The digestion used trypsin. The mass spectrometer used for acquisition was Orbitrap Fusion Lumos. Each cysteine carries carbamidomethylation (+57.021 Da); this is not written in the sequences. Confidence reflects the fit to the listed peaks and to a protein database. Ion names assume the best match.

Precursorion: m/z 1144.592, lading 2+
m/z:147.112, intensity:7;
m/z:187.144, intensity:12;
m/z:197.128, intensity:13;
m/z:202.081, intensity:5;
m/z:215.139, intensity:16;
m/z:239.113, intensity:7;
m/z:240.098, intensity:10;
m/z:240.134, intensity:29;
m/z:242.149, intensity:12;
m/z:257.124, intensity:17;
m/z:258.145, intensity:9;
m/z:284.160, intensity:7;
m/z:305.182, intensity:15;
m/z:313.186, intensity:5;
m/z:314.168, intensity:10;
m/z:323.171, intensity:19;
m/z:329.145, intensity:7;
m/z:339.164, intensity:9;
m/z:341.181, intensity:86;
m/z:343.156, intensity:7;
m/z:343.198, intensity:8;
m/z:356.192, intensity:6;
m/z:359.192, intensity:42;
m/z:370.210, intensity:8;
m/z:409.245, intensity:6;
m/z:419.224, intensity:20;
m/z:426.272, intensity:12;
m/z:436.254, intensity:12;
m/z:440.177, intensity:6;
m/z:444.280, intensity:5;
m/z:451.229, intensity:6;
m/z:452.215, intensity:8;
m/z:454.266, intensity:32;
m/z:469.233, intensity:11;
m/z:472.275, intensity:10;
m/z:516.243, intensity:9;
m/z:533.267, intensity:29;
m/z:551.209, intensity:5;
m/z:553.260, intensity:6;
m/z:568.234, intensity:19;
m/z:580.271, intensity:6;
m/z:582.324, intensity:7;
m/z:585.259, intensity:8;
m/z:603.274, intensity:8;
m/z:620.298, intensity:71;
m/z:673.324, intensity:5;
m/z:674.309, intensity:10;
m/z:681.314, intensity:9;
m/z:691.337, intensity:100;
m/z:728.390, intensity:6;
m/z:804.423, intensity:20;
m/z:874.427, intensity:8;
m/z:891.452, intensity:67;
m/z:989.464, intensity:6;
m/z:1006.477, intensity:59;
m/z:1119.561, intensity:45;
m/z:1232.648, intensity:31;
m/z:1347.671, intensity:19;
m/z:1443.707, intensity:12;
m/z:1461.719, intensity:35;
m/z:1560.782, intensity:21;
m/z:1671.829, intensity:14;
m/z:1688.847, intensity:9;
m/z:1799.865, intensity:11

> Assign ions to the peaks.
691.337	y7
341.181	b4-H2O
620.298	y6
891.452	y9
1006.477	y10
1119.561	y11
359.192	b4
1461.719	y14
454.266	b5-H2O
1232.648	y12
533.267	y5
240.134	b3-H2O
1560.782	y15
804.423	y8
419.224	y4
1347.671	y13
257.124	int QQ
215.139	int LT
305.182	y3
1671.829	y16-NH3
197.128	int LT-H2O
187.144	int LT-CO
242.149	int IQ
1443.707	y14-H2O
1799.865	y17-NH3
472.275	b5
674.309	y7-NH3
1688.847	y16
516.243	y5-NH3
258.145	b3
603.274	y6-NH3
370.210	int IQQ
874.427	y9-NH3
343.198	int TIQ
582.324	b6-H2O
147.112	y1
329.145	int VND
728.390	b7
356.192	int QQV
444.280	a5
673.324	y7-H2O
202.081	int SN

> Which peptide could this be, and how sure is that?
GSLTIQQVNDLLDSIASNNSAK (0.99)

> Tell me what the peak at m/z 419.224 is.
Peak at m/z 419.224, assigned y4: the last 4 residues (NSAK), charge 1+.

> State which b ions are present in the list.
b3, b4, b5 and b7.